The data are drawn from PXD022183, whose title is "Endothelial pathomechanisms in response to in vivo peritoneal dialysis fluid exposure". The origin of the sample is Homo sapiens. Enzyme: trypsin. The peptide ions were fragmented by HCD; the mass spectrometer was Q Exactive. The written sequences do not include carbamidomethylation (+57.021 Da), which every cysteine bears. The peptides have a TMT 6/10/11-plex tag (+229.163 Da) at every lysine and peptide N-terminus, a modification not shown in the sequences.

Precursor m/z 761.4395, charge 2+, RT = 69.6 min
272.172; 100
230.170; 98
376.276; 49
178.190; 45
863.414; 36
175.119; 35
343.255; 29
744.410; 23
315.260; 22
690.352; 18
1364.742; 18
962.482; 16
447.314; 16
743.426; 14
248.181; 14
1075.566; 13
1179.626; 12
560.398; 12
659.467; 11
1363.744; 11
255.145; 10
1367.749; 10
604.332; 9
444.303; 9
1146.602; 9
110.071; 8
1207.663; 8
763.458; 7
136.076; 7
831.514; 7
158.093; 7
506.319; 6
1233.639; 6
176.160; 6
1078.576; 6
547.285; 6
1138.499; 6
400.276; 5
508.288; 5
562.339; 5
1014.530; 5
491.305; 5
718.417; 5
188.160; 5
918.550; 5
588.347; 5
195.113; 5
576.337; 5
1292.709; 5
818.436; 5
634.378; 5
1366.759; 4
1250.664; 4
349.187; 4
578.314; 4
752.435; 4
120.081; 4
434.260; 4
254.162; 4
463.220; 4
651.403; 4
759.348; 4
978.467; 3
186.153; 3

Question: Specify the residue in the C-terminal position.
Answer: Lysine (K).

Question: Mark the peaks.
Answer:
- 376.276: y1 +K
- 447.314: y2 +A
- 560.398: y3 +L
- 659.467: y4 +V
- 831.514: y6 +GD
- 918.550: y7 +S
- 1078.576: y8 +C
- 1179.626: y9 +T
- 343.255: b1 +I
- 444.303: b2 +T
- 604.332: b3 +C
- 863.414: b6 +SGD
- 962.482: b7 +V
- 1075.566: b8 +L
- 1146.602: b9 +A
- 315.260: a1
- 576.337: a3
- 752.435: p-H2O(2+)
- 230.170: cleaved tag

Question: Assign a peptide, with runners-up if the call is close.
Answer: ITCSGDVLAK (0.99)

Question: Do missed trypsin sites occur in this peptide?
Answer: None were missed.

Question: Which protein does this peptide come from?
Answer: Immunoglobulin lambda variable 3-27 (IGLV3-27, P01718), residues 39 to 48.

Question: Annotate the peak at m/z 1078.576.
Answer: The peak at m/z 1078.576 belongs to y8, i.e. the last 8 residues (CSGDVLAK), charge 1+.